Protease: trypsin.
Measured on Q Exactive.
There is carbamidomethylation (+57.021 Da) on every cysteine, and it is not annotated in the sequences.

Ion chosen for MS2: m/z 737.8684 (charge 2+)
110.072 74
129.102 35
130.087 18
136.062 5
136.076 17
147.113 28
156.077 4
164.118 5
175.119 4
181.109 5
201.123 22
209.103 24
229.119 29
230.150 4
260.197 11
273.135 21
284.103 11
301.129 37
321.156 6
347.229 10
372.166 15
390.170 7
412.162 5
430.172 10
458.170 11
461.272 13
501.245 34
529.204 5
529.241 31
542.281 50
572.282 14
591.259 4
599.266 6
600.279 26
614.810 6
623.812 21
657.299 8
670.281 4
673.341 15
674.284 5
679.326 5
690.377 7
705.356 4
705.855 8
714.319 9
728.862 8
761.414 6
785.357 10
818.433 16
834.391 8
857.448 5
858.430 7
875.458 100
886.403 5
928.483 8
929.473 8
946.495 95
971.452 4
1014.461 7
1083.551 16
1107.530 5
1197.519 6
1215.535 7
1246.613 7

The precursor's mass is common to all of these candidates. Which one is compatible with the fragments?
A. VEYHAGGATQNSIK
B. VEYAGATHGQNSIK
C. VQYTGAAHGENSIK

VEYHAGGATQNSIK, choice A. b and y ions matched to peaks: 22 for A, 12 for B and 6 for C.

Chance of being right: 0.99
Peak identities:
- y9, 875.458
- y10, 946.495
- imm(H), 110.072
- y11++, 542.281
- int YH, 301.129
- y1-H2O, 129.102
- a4, 501.245
- b4, 529.241
- b2, 229.119
- y1, 147.113
- b5, 600.279
- int HA, 209.103
- a2, 201.123
- int YH-CO, 273.135
- y12++, 623.812
- y1-NH3, 130.087
- imm(Y), 136.076
- y8, 818.433
- y11, 1083.551
- int YHA, 372.166
- a5, 572.282
- y4, 461.272
- y2, 260.197
- int EYH, 430.172
- b8, 785.357
- y3, 347.229
- b7, 714.319
- b6, 657.299
- p-H2O++, 728.862
- y10-H2O, 928.483
- y10-NH3, 929.473
- y12, 1246.613
- y9-NH3, 858.430
- b12, 1215.535
- y6, 690.377
- b10, 1014.461
- y12-H2O++, 614.810
- y7, 761.414
- b12-H2O++, 599.266
- b12-H2O, 1197.519
- int HA-CO, 181.109
- int EYH-H2O, 412.162
- b9, 886.403
- y9-H2O, 857.448
- y13-H2O++, 679.326